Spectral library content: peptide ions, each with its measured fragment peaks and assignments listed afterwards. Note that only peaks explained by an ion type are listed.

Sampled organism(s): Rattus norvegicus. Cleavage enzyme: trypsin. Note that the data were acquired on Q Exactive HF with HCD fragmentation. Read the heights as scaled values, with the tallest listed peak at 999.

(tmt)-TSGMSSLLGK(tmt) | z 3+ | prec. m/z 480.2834
104.053 [123] "imm M"
171.114 [19] "internal LG"
230.171 [258] "whole tag"
273.694 [16] "y3++"
331.220 [17] "b1"
376.276 [259] "y1"
433.298 [999] "y2"
475.273 [194] "b3"
546.383 [403] "y3"
578.316 [32] "a4"
606.311 [112] "b4"
659.468 [25] "y4"
675.335 [68] "b5-H2O"
693.346 [84] "b5"
752.384 [48] "a6"
762.367 [229] "b6-H2O"
780.378 [288] "b6"
865.471 [46] "a7"
875.444 [34] "b7-H2O"
893.462 [102] "b7"
Reliability: confident

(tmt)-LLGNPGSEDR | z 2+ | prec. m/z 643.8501
102.055 [105] "imm E"
112.087 [112] "imm R-NH3"
158.093 [62] "y1-NH3"
175.119 [774] "y1"
230.171 [999] "whole tag"
290.146 [150] "y2"
315.259 [174] "a1"
343.255 [412] "b1"
456.341 [70] "b2"
627.410 [214] "b4"
634.855 [134] "prec-H2O++"
635.345 [153] "prec-NH3++"
660.298 [81] "y6"
831.362 [119] "y8"
944.450 [177] "y9"
997.560 [67] "b8"
1112.584 [156] "b9"
Reliability: probable

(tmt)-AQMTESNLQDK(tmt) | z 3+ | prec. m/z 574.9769
101.072 [206] "imm Q"
102.056 [236] "imm E"
104.053 [111] "imm M"
230.171 [608] "whole tag"
301.176 [69] "y3-H2O++"
376.276 [999] "y1"
429.267 [226] "b2"
491.303 [762] "y2"
532.316 [96] "a3"
560.305 [282] "b3"
601.351 [82] "y3-H2O"
602.337 [230] "y3-NH3"
619.363 [569] "y3"
643.344 [112] "b4-H2O"
661.352 [243] "b4"
715.415 [132] "y4-NH3"
732.452 [104] "y4"
790.398 [292] "b5"
859.414 [96] "b6-H2O"
877.427 [133] "b6"
963.478 [60] "a7"
991.473 [292] "b7"
Reliability: confident